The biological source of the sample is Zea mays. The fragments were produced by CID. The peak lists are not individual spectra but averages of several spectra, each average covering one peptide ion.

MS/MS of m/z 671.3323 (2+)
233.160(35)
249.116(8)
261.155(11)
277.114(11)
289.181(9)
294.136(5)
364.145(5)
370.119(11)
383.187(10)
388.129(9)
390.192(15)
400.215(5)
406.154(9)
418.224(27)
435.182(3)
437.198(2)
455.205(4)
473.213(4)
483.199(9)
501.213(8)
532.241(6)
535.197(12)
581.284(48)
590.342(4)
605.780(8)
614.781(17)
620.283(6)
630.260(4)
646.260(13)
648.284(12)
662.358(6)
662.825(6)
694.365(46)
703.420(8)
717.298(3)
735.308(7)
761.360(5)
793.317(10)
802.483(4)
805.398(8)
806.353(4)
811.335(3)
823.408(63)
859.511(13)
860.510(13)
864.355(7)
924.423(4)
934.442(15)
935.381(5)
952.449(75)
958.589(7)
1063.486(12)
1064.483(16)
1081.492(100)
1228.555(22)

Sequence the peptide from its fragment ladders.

The precursor, m/z 671.3323 with charge state 2+, has neutral mass 1340.650 Da.

For the y series, read from the C-terminus and start from water plus a proton (19.018):
y? 289.181: +270.163 = a gap consistent with N + R
y? 418.224: +129.043 = E
y? 581.284: +163.060 = Y
y? 694.365: +113.081 = L/I
y? 823.408: +129.043 = E
y? 952.449: +129.041 = E
y? 1081.492: +129.043 = E
y? 1228.555: +147.063 = F
Intact peptide (MH+) less the final y ion: 113.10 = L/I

The b ladder begins at 1.007 (a proton) and is read from the N-terminus:
b2 261.155: +260.148 = a gap consistent with F + L/I
b3 390.192: +129.037 = E
b5 648.284: +258.092 = a gap consistent with E + E
b6 761.360: +113.076 = L/I
b7 924.423: +163.063 = Y

The steps fix LFEEELYE(270.163 Da), where a mass stands for residues that they leave open. Each L may be isoleucine.

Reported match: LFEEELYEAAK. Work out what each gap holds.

Gap 270.163 -> AAK (270.169)
Calculated mass 1340.650 Da; observed 1340.650 Da.

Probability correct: 99%
Annotated peaks: a2 233.160, int FE-CO 249.116, b2 261.155, int FE 277.114, y3 289.181, int YEA 364.145, int EEE-H2O 370.119, int EEE 388.129, b3 390.192, y4-H2O 400.215, int FEE 406.154, y4 418.224, int YEAA 435.182, int EEEL 501.213, y9-H2O^2 532.241, int FEEE 535.197, y5 581.284, y10-H2O^2 605.780, y10^2 614.781, a5 620.283, b5 648.284, y6 694.365, b6 761.360, y7-H2O 805.398, y7 823.408, b7 924.423, y8-H2O 934.442, y8 952.449, y9-H2O 1063.486, y9 1081.492, y10 1228.555